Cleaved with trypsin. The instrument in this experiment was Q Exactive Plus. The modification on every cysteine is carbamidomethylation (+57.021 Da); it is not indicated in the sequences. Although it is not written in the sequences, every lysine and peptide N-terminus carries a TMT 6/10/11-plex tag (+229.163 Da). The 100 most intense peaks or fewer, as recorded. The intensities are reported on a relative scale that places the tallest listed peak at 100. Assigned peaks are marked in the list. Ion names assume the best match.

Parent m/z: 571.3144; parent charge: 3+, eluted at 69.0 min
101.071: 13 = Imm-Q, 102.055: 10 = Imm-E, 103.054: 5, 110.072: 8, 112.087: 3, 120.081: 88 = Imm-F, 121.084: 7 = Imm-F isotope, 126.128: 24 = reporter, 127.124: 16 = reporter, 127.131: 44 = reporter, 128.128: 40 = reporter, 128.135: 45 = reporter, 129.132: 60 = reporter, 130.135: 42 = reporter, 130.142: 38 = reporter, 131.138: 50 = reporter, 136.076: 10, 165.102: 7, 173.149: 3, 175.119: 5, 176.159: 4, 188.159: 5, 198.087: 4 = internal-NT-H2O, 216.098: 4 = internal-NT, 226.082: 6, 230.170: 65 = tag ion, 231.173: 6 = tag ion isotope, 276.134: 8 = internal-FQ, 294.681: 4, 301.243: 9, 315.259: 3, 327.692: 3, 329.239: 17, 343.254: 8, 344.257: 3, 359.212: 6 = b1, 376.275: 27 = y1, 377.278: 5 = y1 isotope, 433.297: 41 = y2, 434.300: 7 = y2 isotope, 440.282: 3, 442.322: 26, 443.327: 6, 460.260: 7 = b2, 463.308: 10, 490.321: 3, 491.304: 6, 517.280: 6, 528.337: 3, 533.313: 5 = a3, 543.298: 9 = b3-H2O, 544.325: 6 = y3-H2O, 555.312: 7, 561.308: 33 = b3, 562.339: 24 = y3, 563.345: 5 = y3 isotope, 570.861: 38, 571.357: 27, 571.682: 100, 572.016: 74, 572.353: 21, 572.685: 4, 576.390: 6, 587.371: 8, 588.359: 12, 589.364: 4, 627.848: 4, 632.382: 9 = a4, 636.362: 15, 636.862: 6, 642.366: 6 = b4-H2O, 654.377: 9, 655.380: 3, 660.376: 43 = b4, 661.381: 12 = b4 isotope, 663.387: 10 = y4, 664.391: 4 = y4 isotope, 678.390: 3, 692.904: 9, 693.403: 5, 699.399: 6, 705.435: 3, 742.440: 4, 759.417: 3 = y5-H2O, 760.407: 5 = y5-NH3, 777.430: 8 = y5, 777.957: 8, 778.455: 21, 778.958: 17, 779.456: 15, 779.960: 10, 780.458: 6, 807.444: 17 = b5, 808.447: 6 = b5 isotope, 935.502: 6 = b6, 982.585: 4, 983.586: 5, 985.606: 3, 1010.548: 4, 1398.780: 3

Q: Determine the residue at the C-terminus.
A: K = lysine.

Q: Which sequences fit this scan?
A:
#1 ETTVFQNTEGK (prob. 99%)

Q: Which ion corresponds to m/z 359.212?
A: At m/z 359.212 the ion is b1, which denotes the first residue (E), charge 1+.

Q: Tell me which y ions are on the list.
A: y1, y2, y3, y4 and y5.